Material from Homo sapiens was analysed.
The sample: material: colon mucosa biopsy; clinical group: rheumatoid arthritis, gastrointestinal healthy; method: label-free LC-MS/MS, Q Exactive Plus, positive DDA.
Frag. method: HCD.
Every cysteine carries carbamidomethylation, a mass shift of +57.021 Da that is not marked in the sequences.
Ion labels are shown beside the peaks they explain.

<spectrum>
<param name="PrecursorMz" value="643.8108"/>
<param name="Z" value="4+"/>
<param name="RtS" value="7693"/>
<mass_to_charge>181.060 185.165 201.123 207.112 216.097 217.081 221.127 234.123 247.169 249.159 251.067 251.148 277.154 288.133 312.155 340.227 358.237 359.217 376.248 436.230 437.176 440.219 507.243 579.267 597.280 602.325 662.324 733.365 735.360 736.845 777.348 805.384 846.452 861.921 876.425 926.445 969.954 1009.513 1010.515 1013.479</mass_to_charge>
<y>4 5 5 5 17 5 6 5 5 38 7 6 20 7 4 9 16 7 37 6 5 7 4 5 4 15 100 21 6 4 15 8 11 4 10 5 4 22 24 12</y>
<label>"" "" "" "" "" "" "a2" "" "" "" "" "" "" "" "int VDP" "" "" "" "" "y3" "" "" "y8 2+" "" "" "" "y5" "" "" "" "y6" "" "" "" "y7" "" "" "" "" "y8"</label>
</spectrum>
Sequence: TFSQLSELHCDKLHVDPENFR 90%
Modified residues: only the fixed ones; Molecular formula: C112H170N32O36S; Calculated monoisotopic mass: 2571.2176 Da; Share of listed intensity explained: 32%; Cleavages seen: 5 of 20; Protein match: Hemoglobin subunit delta (HBD, P02042); Organism: Homo sapiens; Neutral mass: 2571.214 Da; Order not fixed by the main ion series: T1-L13, P17-E18, N19-R21